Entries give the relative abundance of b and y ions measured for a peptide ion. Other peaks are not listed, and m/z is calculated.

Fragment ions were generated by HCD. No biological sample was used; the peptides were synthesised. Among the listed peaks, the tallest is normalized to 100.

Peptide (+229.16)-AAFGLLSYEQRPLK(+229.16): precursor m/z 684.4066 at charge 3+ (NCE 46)
{"mz": 293.710, "int": 5} y3(2+)
{"mz": 301.207, "int": 70} b1
{"mz": 371.760, "int": 2} y4(2+)
{"mz": 372.244, "int": 59} b2
{"mz": 376.276, "int": 68} y1
{"mz": 435.790, "int": 15} y5(2+)
{"mz": 489.360, "int": 23} y2
{"mz": 519.313, "int": 32} b3
{"mz": 576.334, "int": 100} b4
{"mz": 581.843, "int": 1} y7(2+)
{"mz": 586.413, "int": 89} y3
{"mz": 625.359, "int": 3} y8(2+)
{"mz": 681.901, "int": 2} y9(2+)
{"mz": 689.418, "int": 73} b5
{"mz": 733.404, "int": 2} b11(2+)
{"mz": 738.443, "int": 1} y10(2+)
{"mz": 742.514, "int": 2} y4
{"mz": 766.954, "int": 3} y11(2+)
{"mz": 802.502, "int": 23} b6
{"mz": 840.488, "int": 2} y12(2+)
{"mz": 870.572, "int": 7} y5
{"mz": 876.006, "int": 2} y13(2+)
{"mz": 889.534, "int": 15} b7
{"mz": 999.615, "int": 2} y6
{"mz": 1052.598, "int": 2} b8
{"mz": 1162.678, "int": 4} y7
{"mz": 1181.640, "int": 3} b9
{"mz": 1249.710, "int": 9} y8
{"mz": 1309.699, "int": 2} b10
{"mz": 1362.794, "int": 5} y9
{"mz": 1475.878, "int": 2} y10
{"mz": 1532.900, "int": 4} y11
{"mz": 1679.968, "int": 1} y12

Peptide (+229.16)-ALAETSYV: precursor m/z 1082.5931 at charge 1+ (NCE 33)
{"mz": 281.150, "int": 3} y2
{"mz": 301.207, "int": 58} b1
{"mz": 414.291, "int": 75} b2
{"mz": 485.328, "int": 64} b3
{"mz": 614.371, "int": 100} b4
{"mz": 715.419, "int": 54} b5
{"mz": 802.451, "int": 47} b6
{"mz": 965.514, "int": 19} b7

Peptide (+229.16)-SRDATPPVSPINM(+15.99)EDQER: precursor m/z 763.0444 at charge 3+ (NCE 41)
{"mz": 175.119, "int": 57} y1
{"mz": 237.155, "int": 5} b2(2+)
{"mz": 294.669, "int": 46} b3(2+)
{"mz": 304.162, "int": 6} y2
{"mz": 317.202, "int": 5} b1
{"mz": 330.187, "int": 9} b4(2+)
{"mz": 380.711, "int": 22} b5(2+)
{"mz": 429.238, "int": 38} b6(2+)
{"mz": 432.220, "int": 78} y3
{"mz": 473.303, "int": 6} b2
{"mz": 477.764, "int": 100} b7(2+)
{"mz": 527.298, "int": 29} b8(2+)
{"mz": 547.247, "int": 28} y4
{"mz": 570.814, "int": 29} b9(2+)
{"mz": 588.330, "int": 14} b3
{"mz": 619.341, "int": 6} b10(2+)
{"mz": 659.367, "int": 6} b4
{"mz": 675.883, "int": 3} b11(2+)
{"mz": 676.290, "int": 14} y5
{"mz": 732.904, "int": 5} b12(2+)
{"mz": 760.415, "int": 23} b5
{"mz": 823.325, "int": 3} y6
{"mz": 954.521, "int": 3} b7
{"mz": 1053.589, "int": 9} b8
{"mz": 1140.621, "int": 12} b9
{"mz": 1147.505, "int": 6} y9
{"mz": 1234.537, "int": 5} y10

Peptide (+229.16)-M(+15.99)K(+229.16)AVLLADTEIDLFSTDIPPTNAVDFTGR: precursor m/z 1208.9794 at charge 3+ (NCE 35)
{"mz": 175.119, "int": 7} y1
{"mz": 232.140, "int": 2} y2
{"mz": 333.188, "int": 3} y3
{"mz": 377.206, "int": 2} b1
{"mz": 452.788, "int": 4} b4(2+)
{"mz": 480.257, "int": 25} y4
{"mz": 509.330, "int": 9} b5(2+)
{"mz": 539.270, "int": 5} y10(2+)
{"mz": 565.872, "int": 11} b6(2+)
{"mz": 587.796, "int": 30} y11(2+)
{"mz": 595.283, "int": 7} y5
{"mz": 601.391, "int": 8} b7(2+)
{"mz": 658.904, "int": 23} b8(2+)
{"mz": 694.352, "int": 5} y6
{"mz": 709.428, "int": 11} b9(2+)
{"mz": 773.949, "int": 28} b10(2+)
{"mz": 805.501, "int": 3} b3
{"mz": 830.491, "int": 10} b11(2+)
{"mz": 888.005, "int": 73} b12(2+)
{"mz": 904.569, "int": 6} b4
{"mz": 944.547, "int": 15} b13(2+)
{"mz": 980.480, "int": 5} y9
{"mz": 1017.653, "int": 4} b5
{"mz": 1018.081, "int": 4} b14(2+)
{"mz": 1077.532, "int": 17} y10
{"mz": 1130.737, "int": 4} b6
{"mz": 1169.634, "int": 6} b17(2+)
{"mz": 1174.585, "int": 100} y11
{"mz": 1287.669, "int": 15} y12
{"mz": 1316.801, "int": 3} b8
{"mz": 1402.696, "int": 8} y13
{"mz": 1503.744, "int": 4} y14
{"mz": 1590.776, "int": 8} y15
{"mz": 1737.844, "int": 3} y16

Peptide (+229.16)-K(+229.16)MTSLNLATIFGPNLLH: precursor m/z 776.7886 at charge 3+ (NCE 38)
{"mz": 156.077, "int": 100} y1
{"mz": 269.161, "int": 20} y2
{"mz": 294.218, "int": 3} b1(2+)
{"mz": 359.738, "int": 2} b2(2+)
{"mz": 382.245, "int": 2} y3
{"mz": 410.262, "int": 7} b3(2+)
{"mz": 453.778, "int": 14} b4(2+)
{"mz": 510.320, "int": 15} b5(2+)
{"mz": 567.341, "int": 87} b6(2+)
{"mz": 587.428, "int": 5} b1
{"mz": 593.341, "int": 7} y5
{"mz": 623.883, "int": 52} b7(2+)
{"mz": 650.362, "int": 10} y6
{"mz": 659.402, "int": 62} b8(2+)
{"mz": 709.926, "int": 71} b9(2+)
{"mz": 718.469, "int": 2} b2
{"mz": 766.468, "int": 12} b10(2+)
{"mz": 797.430, "int": 7} y7
{"mz": 819.516, "int": 2} b3
{"mz": 840.002, "int": 7} b11(2+)
{"mz": 868.513, "int": 8} b12(2+)
{"mz": 906.548, "int": 3} b4
{"mz": 910.515, "int": 2} y8
{"mz": 974.061, "int": 1} b14(2+)
{"mz": 1011.562, "int": 3} y9
{"mz": 1019.632, "int": 3} b5
{"mz": 1082.599, "int": 3} y10
{"mz": 1133.675, "int": 8} b6
{"mz": 1246.759, "int": 4} b7
{"mz": 1317.797, "int": 5} b8
{"mz": 1418.844, "int": 4} b9
{"mz": 1531.928, "int": 2} b10

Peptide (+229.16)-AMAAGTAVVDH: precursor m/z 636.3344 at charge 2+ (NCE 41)
{"mz": 156.077, "int": 100} y1
{"mz": 271.104, "int": 45} y2
{"mz": 301.207, "int": 25} b1
{"mz": 370.172, "int": 8} y3
{"mz": 432.248, "int": 27} b2
{"mz": 469.241, "int": 2} y4
{"mz": 503.285, "int": 37} b3
{"mz": 574.322, "int": 30} b4
{"mz": 631.344, "int": 32} b5
{"mz": 732.391, "int": 50} b6
{"mz": 803.428, "int": 46} b7
{"mz": 902.497, "int": 15} b8
{"mz": 1001.565, "int": 2} b9
{"mz": 1116.592, "int": 2} b10

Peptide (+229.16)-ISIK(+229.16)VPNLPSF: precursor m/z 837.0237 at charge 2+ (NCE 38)
{"mz": 166.086, "int": 1} y1
{"mz": 253.118, "int": 9} y2
{"mz": 343.254, "int": 14} b1
{"mz": 350.171, "int": 26} y3
{"mz": 430.286, "int": 9} b2
{"mz": 463.255, "int": 4} y4
{"mz": 500.352, "int": 39} b5(2+)
{"mz": 543.370, "int": 6} b3
{"mz": 548.878, "int": 2} b6(2+)
{"mz": 605.900, "int": 100} b7(2+)
{"mz": 662.442, "int": 41} b8(2+)
{"mz": 674.351, "int": 4} y6
{"mz": 710.968, "int": 2} b9(2+)
{"mz": 754.484, "int": 5} b10(2+)
{"mz": 900.628, "int": 15} b4
{"mz": 999.697, "int": 12} b5
{"mz": 1130.677, "int": 1} y8
{"mz": 1210.792, "int": 6} b7
{"mz": 1323.876, "int": 3} b8
{"mz": 1330.793, "int": 2} y10

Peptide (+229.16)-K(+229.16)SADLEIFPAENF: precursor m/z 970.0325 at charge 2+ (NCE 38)
{"mz": 166.086, "int": 4} y1
{"mz": 280.129, "int": 5} y2
{"mz": 409.172, "int": 1} y3
{"mz": 551.829, "int": 100} b6(2+)
{"mz": 577.262, "int": 9} y5
{"mz": 587.428, "int": 7} b1
{"mz": 608.371, "int": 32} b7(2+)
{"mz": 674.460, "int": 2} b2
{"mz": 681.905, "int": 10} b8(2+)
{"mz": 724.330, "int": 2} y6
{"mz": 745.497, "int": 2} b3
{"mz": 860.524, "int": 17} b4
{"mz": 973.608, "int": 5} b5
{"mz": 1102.651, "int": 26} b6
{"mz": 1215.735, "int": 9} b7
{"mz": 1362.803, "int": 4} b8

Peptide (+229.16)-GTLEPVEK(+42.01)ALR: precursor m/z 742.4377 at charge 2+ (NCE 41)
{"mz": 175.119, "int": 100} y1
{"mz": 287.192, "int": 36} b1
{"mz": 288.203, "int": 15} y2
{"mz": 359.240, "int": 14} y3
{"mz": 388.239, "int": 67} b2
{"mz": 501.323, "int": 46} b3
{"mz": 529.346, "int": 43} y4
{"mz": 630.366, "int": 98} b4
{"mz": 658.388, "int": 7} y5
{"mz": 727.419, "int": 14} b5
{"mz": 757.457, "int": 3} y6
{"mz": 826.487, "int": 14} b6
{"mz": 854.509, "int": 47} y7
{"mz": 955.530, "int": 15} b7
{"mz": 983.552, "int": 5} y8
{"mz": 1096.636, "int": 5} y9
{"mz": 1125.635, "int": 4} b8
{"mz": 1196.672, "int": 1} b9
{"mz": 1197.684, "int": 3} y10

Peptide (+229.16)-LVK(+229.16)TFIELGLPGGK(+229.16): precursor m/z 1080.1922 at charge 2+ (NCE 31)
{"mz": 343.254, "int": 8} b1
{"mz": 376.276, "int": 17} y1
{"mz": 433.297, "int": 4} y2
{"mz": 442.323, "int": 9} b2
{"mz": 490.319, "int": 18} y3
{"mz": 587.371, "int": 100} y4
{"mz": 700.456, "int": 7} y5
{"mz": 730.468, "int": 4} b9(2+)
{"mz": 757.477, "int": 18} y6
{"mz": 787.010, "int": 10} b10(2+)
{"mz": 799.581, "int": 10} b3
{"mz": 859.534, "int": 8} y12(2+)
{"mz": 870.561, "int": 15} y7
{"mz": 892.558, "int": 10} b13(2+)
{"mz": 900.628, "int": 7} b4
{"mz": 909.069, "int": 9} y13(2+)
{"mz": 999.604, "int": 12} y8
{"mz": 1112.688, "int": 8} y9
{"mz": 1160.781, "int": 12} b6
{"mz": 1259.756, "int": 8} y10
{"mz": 1289.823, "int": 13} b7
{"mz": 1360.804, "int": 8} y11
{"mz": 1402.907, "int": 12} b8
{"mz": 1459.929, "int": 10} b9
{"mz": 1573.013, "int": 40} b10